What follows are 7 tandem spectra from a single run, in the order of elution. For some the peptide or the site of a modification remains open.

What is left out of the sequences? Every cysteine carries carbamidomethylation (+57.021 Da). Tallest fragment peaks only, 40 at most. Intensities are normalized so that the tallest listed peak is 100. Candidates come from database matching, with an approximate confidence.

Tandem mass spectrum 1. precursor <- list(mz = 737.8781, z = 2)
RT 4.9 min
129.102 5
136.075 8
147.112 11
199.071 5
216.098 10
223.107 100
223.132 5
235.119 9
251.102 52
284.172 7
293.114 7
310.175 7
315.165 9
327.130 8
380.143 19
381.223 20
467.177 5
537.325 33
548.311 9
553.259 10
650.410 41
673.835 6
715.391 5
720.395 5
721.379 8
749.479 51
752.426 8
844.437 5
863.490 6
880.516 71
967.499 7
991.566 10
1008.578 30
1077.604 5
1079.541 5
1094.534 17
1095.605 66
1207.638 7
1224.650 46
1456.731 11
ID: SYESQMVIRPHK
ID confidence: secure
Explained intensity: 85%
Peak labels:
m/z 129.102: y1-H2O
m/z 136.075: immonium Y
m/z 147.112: y1
m/z 216.098: SQ internal
m/z 223.107: a2
m/z 235.119: PH internal
m/z 251.102: b2
m/z 284.172: y2
m/z 293.114: YE internal
m/z 380.143: b3
m/z 381.223: y3
m/z 467.177: b4
m/z 537.325: y4
m/z 548.311: y9^2
m/z 650.410: y5
m/z 749.479: y6
m/z 863.490: y7-NH3
m/z 880.516: y7
m/z 1008.578: y8
m/z 1077.604: y9-H2O
m/z 1094.534: b9
m/z 1095.605: y9
m/z 1207.638: y10-NH3
m/z 1224.650: y10

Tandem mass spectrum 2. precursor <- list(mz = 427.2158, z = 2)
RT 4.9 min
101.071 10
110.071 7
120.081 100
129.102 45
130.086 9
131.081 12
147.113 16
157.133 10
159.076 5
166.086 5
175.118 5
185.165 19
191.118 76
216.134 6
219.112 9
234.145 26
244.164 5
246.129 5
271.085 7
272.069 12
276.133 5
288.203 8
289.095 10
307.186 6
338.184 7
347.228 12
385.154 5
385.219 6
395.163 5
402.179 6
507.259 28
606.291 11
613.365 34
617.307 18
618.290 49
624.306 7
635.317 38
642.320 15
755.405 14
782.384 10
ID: AFQCLSK
ID confidence: secure
Explained intensity: 69%
Peak labels:
m/z 101.071: immonium Q
m/z 120.081: immonium F
m/z 129.102: y1-H2O
m/z 130.086: y1-NH3
m/z 147.113: y1
m/z 191.118: a2
m/z 216.134: y2-H2O
m/z 219.112: b2
m/z 234.145: y2
m/z 276.133: FQ internal
m/z 289.095: QC internal
m/z 347.228: y3
m/z 402.179: QCL internal
m/z 507.259: y4
m/z 617.307: y5-H2O
m/z 618.290: y5-NH3
m/z 635.317: y5
m/z 782.384: y6

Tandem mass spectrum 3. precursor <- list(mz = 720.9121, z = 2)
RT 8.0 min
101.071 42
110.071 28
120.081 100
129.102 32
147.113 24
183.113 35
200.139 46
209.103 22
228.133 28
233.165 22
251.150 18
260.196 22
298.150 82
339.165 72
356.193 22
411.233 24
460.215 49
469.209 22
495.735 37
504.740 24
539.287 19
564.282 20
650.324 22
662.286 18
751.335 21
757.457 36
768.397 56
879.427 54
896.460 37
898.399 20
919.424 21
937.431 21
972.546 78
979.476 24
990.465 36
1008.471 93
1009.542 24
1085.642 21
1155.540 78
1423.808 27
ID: QVQLSQGQNVVIK
ID confidence: secure
Explained intensity: 28%
Peak labels:
m/z 101.071: a1
m/z 129.102: y1-H2O
m/z 147.113: y1
m/z 200.139: a2
m/z 228.133: b2
m/z 260.196: y2
m/z 339.165: b3-NH3
m/z 356.193: b3
m/z 539.287: b5-NH3
m/z 757.457: y7
m/z 972.546: y9

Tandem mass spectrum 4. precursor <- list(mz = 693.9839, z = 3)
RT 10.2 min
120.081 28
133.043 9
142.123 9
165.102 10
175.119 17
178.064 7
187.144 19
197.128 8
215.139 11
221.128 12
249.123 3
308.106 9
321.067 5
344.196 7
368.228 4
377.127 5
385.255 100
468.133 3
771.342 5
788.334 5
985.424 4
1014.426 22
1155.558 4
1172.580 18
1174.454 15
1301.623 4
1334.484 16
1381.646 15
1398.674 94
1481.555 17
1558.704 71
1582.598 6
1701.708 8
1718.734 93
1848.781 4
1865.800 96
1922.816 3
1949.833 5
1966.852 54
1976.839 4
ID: ITFCCPESWNERDPIR
ID confidence: secure
Explained intensity: 85%
Peak labels:
m/z 120.081: immonium F
m/z 133.043: immonium C(cam)
m/z 175.119: y1
m/z 187.144: a2
m/z 197.128: b2-H2O
m/z 215.139: b2
m/z 221.128: TF-CO internal
m/z 249.123: TF internal
m/z 308.106: FC internal
m/z 321.067: CC internal
m/z 344.196: b3-H2O
m/z 368.228: y3-NH3
m/z 385.255: y3
m/z 468.133: FCC internal
m/z 771.342: y12-NH3^2
m/z 1155.558: y9-NH3
m/z 1172.580: y9
m/z 1301.623: y10
m/z 1381.646: y11-NH3
m/z 1398.674: y11
m/z 1558.704: y12
m/z 1701.708: y13-NH3
m/z 1718.734: y13
m/z 1848.781: y14-NH3
m/z 1865.800: y14
m/z 1949.833: y15-NH3
m/z 1966.852: y15

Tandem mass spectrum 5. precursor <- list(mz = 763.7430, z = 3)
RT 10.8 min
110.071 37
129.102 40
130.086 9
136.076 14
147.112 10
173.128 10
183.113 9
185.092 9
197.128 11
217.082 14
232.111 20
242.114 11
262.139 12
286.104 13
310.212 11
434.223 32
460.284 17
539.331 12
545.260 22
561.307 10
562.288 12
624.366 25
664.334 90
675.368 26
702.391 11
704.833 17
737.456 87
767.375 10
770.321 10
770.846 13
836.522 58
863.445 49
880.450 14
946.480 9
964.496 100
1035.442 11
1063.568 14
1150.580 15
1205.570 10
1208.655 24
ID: ADIKPVIVTDSSVTTSLQTADK
ID confidence: secure
Explained intensity: 65%
Peak labels:
m/z 129.102: y1-H2O
m/z 130.086: y1-NH3
m/z 147.112: y1
m/z 197.128: PV internal
m/z 217.082: TD internal
m/z 262.139: y2
m/z 310.212: PVI internal
m/z 434.223: y4
m/z 460.284: b9-H2O^2
m/z 545.260: y5-NH3
m/z 561.307: b11-H2O^2
m/z 562.288: y5
m/z 624.366: b6
m/z 675.368: y6
m/z 737.456: b7
m/z 836.522: b8
m/z 863.445: y8
m/z 946.480: y9-H2O
m/z 964.496: y9
m/z 1063.568: y10
m/z 1150.580: y11
m/z 1208.655: b12-H2O

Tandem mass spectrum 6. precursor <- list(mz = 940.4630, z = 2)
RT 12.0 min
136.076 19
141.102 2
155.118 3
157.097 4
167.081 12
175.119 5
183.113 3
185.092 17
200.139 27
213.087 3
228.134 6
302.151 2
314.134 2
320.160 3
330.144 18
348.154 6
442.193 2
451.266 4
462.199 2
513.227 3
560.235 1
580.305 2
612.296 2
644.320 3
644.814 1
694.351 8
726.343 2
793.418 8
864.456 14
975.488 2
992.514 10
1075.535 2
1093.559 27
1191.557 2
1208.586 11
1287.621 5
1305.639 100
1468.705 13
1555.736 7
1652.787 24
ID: NIPSYPDTQAVNEYLR
ID confidence: secure
Explained intensity: 96%
Peak labels:
m/z 136.076: immonium Y
m/z 157.097: PS-CO internal
m/z 167.081: PS-H2O internal
m/z 175.119: y1
m/z 185.092: PS internal
m/z 200.139: a2
m/z 213.087: PD internal
m/z 228.134: b2
m/z 314.134: PDT internal
m/z 330.144: PSY-H2O internal
m/z 348.154: PSY internal
m/z 442.193: PDTQ internal
m/z 451.266: y3
m/z 513.227: PDTQA internal
m/z 560.235: PSYPD internal
m/z 580.305: y4
m/z 612.296: PDTQAV internal
m/z 644.320: y11-H2O^2
m/z 644.814: y11-NH3^2
m/z 694.351: y5
m/z 726.343: y12-NH3^2
m/z 793.418: y6
m/z 864.456: y7
m/z 975.488: y8-NH3
m/z 992.514: y8
m/z 1093.559: y9
m/z 1191.557: y10-NH3
m/z 1208.586: y10
m/z 1287.621: y11-H2O
m/z 1305.639: y11
m/z 1468.705: y12
m/z 1555.736: y13
m/z 1652.787: y14

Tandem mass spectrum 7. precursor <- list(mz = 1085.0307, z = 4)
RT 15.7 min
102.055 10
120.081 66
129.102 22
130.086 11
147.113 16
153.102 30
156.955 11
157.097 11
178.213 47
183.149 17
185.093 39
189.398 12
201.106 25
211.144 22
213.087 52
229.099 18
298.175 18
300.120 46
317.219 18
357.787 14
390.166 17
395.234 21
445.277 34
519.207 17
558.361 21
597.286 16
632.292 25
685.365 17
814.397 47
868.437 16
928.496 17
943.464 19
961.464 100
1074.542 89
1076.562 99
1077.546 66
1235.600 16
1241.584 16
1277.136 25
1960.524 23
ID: KELENAEFIPMPDSPSPLSAAFSESEKDTLPYEELQGLK
ID confidence: uncertain
Peak labels:
m/z 102.055: immonium E
m/z 120.081: immonium F
m/z 129.102: y1-H2O
m/z 130.086: y1-NH3
m/z 147.113: y1
m/z 157.097: SP-CO internal
m/z 183.149: IP-CO internal
m/z 185.093: SP internal
m/z 201.106: PM-CO internal
m/z 211.144: IP internal
m/z 213.087: PD internal
m/z 229.099: PM internal
m/z 298.175: SPL internal
m/z 300.120: PDS internal
m/z 317.219: y3
m/z 390.166: PYE internal
m/z 445.277: y4
m/z 519.207: PYEE internal
m/z 558.361: y5
m/z 597.286: b5-NH3
m/z 632.292: PYEEL internal
m/z 814.397: b7
m/z 943.464: b8-H2O
m/z 961.464: b8
m/z 1074.542: b9
m/z 1076.562: y9

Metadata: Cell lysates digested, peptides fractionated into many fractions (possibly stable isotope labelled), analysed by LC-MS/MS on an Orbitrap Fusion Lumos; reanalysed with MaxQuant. The sample: material: cells. The proteins had been digested by trypsin. Data acquired on Orbitrap Fusion Lumos.